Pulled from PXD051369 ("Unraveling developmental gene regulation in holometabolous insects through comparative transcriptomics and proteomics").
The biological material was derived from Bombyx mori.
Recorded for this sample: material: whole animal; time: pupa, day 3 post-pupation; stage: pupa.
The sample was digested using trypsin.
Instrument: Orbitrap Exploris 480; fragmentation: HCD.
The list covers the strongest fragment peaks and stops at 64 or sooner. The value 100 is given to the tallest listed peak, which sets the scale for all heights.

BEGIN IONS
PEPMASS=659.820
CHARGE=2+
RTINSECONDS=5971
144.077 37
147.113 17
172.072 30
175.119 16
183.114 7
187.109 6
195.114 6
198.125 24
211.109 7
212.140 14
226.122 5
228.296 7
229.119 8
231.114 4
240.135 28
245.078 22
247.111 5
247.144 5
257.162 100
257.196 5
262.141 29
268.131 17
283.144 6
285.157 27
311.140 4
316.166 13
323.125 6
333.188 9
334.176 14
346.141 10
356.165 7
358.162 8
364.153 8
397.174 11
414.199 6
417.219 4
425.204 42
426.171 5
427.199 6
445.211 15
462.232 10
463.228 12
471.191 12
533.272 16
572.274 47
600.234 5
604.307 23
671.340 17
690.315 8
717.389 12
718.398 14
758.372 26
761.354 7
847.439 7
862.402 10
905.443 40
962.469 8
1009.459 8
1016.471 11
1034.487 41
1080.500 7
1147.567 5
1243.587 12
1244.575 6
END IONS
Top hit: (cam)-NLEFSVFYDK
Match probability: 80%
Competing matches: something unlisted (20%)
Measured neutral mass: 1317.625 Da
Interpreted peaks: 257.16 is a2 | 572.27 is y4 | 425.20 is y3 | 1034.49 is y8 | 905.44 is y7 | 144.08 is a1 | 172.07 is b1 | 262.14 is y2 | 285.16 is b2 | 758.37 is y6 | 268.13 is b2-NH3 | 147.11 is y1 | 671.34 is y5 | 334.18 is FSV internal | 316.17 is FSV-H2O internal | 1016.47 is y8-H2O | 397.17 is b3-NH3 | 346.14 is EFS-H2O internal | 364.15 is EFS internal | 414.20 is b3 | 187.11 is SV internal | 283.14 is FY-CO internal | 247.14 is VF internal | 426.17 is FYD internal | 1147.57 is y9 | 311.14 is FY internal